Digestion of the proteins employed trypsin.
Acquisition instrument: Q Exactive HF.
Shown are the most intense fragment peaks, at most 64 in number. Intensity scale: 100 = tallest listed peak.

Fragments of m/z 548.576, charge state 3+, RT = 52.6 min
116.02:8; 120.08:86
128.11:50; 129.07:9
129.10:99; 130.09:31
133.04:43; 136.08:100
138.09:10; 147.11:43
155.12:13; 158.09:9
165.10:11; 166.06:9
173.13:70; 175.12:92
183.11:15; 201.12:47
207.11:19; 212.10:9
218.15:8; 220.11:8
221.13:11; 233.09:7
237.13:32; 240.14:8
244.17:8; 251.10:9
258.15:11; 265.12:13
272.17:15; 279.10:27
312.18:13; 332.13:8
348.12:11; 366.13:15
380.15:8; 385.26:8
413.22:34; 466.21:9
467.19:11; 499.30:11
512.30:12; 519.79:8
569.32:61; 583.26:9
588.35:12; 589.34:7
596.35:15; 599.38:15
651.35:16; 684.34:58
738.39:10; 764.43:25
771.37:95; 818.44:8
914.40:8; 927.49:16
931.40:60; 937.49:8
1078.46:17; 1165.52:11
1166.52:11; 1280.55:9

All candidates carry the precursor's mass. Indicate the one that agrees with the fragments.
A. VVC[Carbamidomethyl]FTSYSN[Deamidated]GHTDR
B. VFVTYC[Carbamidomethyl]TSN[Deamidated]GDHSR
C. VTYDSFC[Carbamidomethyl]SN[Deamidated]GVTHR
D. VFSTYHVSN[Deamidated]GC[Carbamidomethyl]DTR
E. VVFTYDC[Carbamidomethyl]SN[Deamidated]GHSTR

Option C. Counting the matched b and y ions gives 1 for A, 1 for B, 15 for C, 1 for D and 1 for E.

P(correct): 99%
Marked peaks:
y1	175.12
y2	312.18
y3	413.22
y3^2	207.11
y4	512.30
y5	569.32
y6	684.34
y7	771.37
y8	931.40
y8^2	466.21
y9	1078.46
y10	1165.52
y10^2	583.26
y11	1280.55
b2	201.12
y1-NH3	158.09
b2-H2O	183.11
a2	173.13
int(GVT-H2O)	240.14
int(YD-CO)	251.10
int(GVT)	258.15
int(TY)	265.12
int(YD)	279.10
int(YDS-H2O)	348.12
int(YDS)	366.13
int(TYD)	380.15
imm(F)	120.08
imm(C(cam))	133.04
imm(Y)	136.08
y10 isotope	1166.52